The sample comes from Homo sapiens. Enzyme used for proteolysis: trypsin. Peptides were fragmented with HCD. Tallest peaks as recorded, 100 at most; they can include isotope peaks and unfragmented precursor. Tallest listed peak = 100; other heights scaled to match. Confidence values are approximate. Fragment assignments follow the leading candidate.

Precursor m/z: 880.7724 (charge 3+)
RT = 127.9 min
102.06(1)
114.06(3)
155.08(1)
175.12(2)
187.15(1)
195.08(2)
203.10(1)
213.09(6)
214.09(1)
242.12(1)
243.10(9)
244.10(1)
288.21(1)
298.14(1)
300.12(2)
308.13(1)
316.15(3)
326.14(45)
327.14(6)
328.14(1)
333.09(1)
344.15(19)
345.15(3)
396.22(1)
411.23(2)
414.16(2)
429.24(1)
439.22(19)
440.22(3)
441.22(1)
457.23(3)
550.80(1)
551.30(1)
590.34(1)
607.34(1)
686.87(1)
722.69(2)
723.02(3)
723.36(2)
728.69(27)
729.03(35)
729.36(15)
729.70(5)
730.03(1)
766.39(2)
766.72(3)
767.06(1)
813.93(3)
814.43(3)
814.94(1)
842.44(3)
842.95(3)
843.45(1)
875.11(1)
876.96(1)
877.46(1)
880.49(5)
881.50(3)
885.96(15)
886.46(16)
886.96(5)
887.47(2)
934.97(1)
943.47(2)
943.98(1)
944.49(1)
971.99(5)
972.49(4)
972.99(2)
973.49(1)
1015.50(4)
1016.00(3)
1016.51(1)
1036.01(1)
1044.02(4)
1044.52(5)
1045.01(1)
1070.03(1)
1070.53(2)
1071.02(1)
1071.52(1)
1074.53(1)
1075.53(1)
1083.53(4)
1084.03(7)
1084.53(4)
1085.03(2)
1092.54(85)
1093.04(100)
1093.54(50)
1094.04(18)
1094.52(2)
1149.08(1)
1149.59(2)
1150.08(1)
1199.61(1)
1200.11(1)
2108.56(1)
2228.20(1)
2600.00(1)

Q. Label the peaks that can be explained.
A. 175.12 -> y(1); 590.34 -> y(5); 550.80 -> y(11)(2+); 607.34 -> y(12)(2+); 813.93 -> y(17)(2+); 842.44 -> y(18)(2+); 885.96 -> y(19)(2+); 943.47 -> y(20)(2+); 971.99 -> y(21)(2+); 1015.50 -> y(22)(2+); 1044.02 -> y(23)(2+); 1092.54 -> y(24)(2+); 1149.08 -> y(25)(2+); 766.39 -> y(25)(3+); 1199.61 -> y(26)(2+); 114.06 -> b(1); 243.10 -> b(2); 344.15 -> b(3); 457.23 -> b(4); 876.96 -> y(19)-H2O(2+); 934.97 -> y(20)-NH3(2+); 1083.53 -> y(24)-H2O(2+); 1084.03 -> y(24)-NH3(2+); 326.14 -> b(3)-H2O; 439.22 -> b(4)-H2O; 316.15 -> a(3); 429.24 -> a(4); 155.08 -> internal PG; 242.12 -> internal PGS; 414.16 -> internal PGSGD; 102.06 -> E immonium; 244.10 -> b(2) M+1; 327.14 -> b(3)-H2O M+1; 328.14 -> b(3)-H2O M+2; 345.15 -> b(3) M+1; 440.22 -> b(4)-H2O M+1; 551.30 -> y(11)(2+) M+1; 814.43 -> y(17)(2+) M+1; 814.94 -> y(17)(2+) M+2; 877.46 -> y(19)-H2O(2+) M+1; 886.46 -> y(19)(2+) M+1; 886.96 -> y(19)(2+) M+2; 887.47 -> y(19)(2+) M+3; 943.98 -> y(20)(2+) M+1; 972.49 -> y(21)(2+) M+1; 972.99 -> y(21)(2+) M+2; 973.49 -> y(21)(2+) M+3; 1016.00 -> y(22)(2+) M+1; 1016.51 -> y(22)(2+) M+2; 1044.52 -> y(23)(2+) M+1; 1045.01 -> y(23)(2+) M+2; 1084.53 -> y(24)-NH3(2+) M+1; 1085.03 -> y(24)-NH3(2+) M+2; 1093.04 -> y(24)(2+) M+1; 1093.54 -> y(24)(2+) M+2; 1094.04 -> y(24)(2+) M+3; 1149.59 -> y(25)(2+) M+1; 1150.08 -> y(25)(2+) M+2; 1200.11 -> y(26)(2+) M+1

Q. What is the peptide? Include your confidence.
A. {"[+42.0106]-AETLPGSGDSGPGTASLGPGVAETGTRR": 0.99}